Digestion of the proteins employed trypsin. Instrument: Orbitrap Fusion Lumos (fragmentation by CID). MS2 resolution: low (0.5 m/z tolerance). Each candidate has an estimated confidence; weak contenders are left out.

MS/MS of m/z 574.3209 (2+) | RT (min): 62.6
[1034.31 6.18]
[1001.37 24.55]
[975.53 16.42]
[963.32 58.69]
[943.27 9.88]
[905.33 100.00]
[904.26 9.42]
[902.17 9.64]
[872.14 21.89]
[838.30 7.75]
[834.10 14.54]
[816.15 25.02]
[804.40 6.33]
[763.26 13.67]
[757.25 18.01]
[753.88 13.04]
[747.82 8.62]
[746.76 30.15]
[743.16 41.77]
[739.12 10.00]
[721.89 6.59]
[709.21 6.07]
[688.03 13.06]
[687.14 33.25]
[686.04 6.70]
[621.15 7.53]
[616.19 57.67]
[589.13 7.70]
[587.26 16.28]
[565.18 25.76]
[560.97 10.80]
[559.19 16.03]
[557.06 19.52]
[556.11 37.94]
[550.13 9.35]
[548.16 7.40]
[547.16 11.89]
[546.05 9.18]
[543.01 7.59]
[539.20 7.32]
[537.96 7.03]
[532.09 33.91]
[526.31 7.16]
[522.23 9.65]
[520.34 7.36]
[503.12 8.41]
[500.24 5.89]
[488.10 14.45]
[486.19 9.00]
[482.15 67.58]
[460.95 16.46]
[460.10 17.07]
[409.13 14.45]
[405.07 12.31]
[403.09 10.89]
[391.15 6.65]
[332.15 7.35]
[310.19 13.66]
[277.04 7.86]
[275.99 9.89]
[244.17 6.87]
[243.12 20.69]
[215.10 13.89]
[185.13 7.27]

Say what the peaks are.
y4 at 460.10, y5 at 559.19, y6 at 616.19, y7 at 687.14, y8 at 816.15, y9 at 963.32, y9²⁺ at 482.15, b2 at 185.13, b3 at 332.15, b5 at 532.09, b6 at 589.13, b9 at 902.17, b10 at 1001.37, parent-H2O²⁺ at 565.18, y7 isotope at 688.03

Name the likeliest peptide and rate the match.
- ALFEAGVDVVK, 99%

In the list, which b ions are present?
b2, b3, b5, b6, b9 and b10.

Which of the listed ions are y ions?
y4, y5, y6, y7, y8 and y9.

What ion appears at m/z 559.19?
m/z 559.19 is due to y5, that is, the last 5 residues (VDVVK), charge 1+.

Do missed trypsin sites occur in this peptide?
Missed sites: 0.